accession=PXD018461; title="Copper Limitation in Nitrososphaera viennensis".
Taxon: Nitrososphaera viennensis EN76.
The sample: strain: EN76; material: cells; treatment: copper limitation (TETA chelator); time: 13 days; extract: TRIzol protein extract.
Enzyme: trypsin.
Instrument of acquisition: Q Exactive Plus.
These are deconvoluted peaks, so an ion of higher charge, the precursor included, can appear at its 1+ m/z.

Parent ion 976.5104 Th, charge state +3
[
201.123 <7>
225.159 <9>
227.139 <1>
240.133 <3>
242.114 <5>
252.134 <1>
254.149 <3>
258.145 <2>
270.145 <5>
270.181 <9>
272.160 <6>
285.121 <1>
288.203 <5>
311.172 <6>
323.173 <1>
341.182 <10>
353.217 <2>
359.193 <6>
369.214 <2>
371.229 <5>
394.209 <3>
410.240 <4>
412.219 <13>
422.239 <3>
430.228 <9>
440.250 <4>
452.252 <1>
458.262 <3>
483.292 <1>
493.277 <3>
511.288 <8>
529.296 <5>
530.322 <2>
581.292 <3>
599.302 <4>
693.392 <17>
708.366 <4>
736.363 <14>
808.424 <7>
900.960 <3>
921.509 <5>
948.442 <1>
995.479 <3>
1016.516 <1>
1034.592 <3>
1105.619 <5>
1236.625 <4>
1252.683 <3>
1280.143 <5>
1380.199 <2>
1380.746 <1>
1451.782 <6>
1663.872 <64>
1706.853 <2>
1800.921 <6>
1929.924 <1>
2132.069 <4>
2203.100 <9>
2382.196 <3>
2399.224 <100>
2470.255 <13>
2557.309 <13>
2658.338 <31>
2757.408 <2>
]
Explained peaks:
- 2399.224: y21
- 1663.872: y14
- 2658.338: y24
- 693.392: y5
- 2557.309: y23
- 2470.255: y22
- 270.181: b3
- 2203.100: y19
- 511.288: b6-H2O
- 201.123: int(VT)
- 808.424: y6
- 1800.921: y15
- 272.160: int(AVT)
- 1451.782: y12
- 359.193: int(AVTS)
- 288.203: y2
- 921.509: y7
- 371.229: b4
- 1105.619: y9
- 529.296: b6
- 599.302: int(PVATTE)
- 2132.069: y18
- 440.250: b5-H2O
- 1252.683: y10
- 900.960: y15 2+
- 1034.592: y8
- 254.149: int(AVT-H2O)
- 458.262: b5
- 2382.196: y21-NH3
- 2757.408: y25
- 353.217: b4-H2O
- 369.214: int(PVAT)
- 530.322: y4
- 452.252: y7-H2O 2+
- 1380.746: y11
Peptide matches:
1) VAVTSAPVATTEHPDAQFALLDYIELR (confidence 0.99)
PTMs: none
Theoretical neutral mass: 2926.5076 Da
Precursor error: +0.6 ppm
Taxon: Nitrososphaera viennensis